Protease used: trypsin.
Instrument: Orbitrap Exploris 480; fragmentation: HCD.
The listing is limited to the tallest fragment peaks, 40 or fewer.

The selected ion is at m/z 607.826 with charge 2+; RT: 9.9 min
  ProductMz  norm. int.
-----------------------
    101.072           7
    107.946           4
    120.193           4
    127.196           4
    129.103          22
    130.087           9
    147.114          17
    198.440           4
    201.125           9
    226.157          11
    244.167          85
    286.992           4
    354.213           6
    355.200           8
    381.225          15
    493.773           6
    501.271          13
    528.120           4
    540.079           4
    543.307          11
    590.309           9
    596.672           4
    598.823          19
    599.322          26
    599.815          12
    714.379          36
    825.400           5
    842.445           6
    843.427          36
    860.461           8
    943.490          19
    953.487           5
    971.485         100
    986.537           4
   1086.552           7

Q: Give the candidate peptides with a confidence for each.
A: EVIRTDEQPK
P(correct): 99%
Other candidates: n/a

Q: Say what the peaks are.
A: Q immonium (101.072), y1-H2O (129.103), y1-NH3 (130.087), y1 (147.114), a2 (201.125), y2-H2O (226.157), y2 (244.167), y3-NH3 (355.200), y8(2+) (493.773), y4 (501.271), y9(2+) (543.307), p-H2O(2+) (598.823), p-H2O(2+) iso1 (599.322), b6 (714.379), b7 (843.427), a8 (943.490), b8 (971.485), y8 (986.537)

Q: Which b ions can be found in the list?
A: b6, b7 and b8.

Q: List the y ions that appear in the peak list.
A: y1, y2, y4, y8 and y9.

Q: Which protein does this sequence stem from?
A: DNA-binding protein (C3Y92_06025, A0A4P6HI45, Solidesulfovibrio carbinolicus), residues 65 to 74.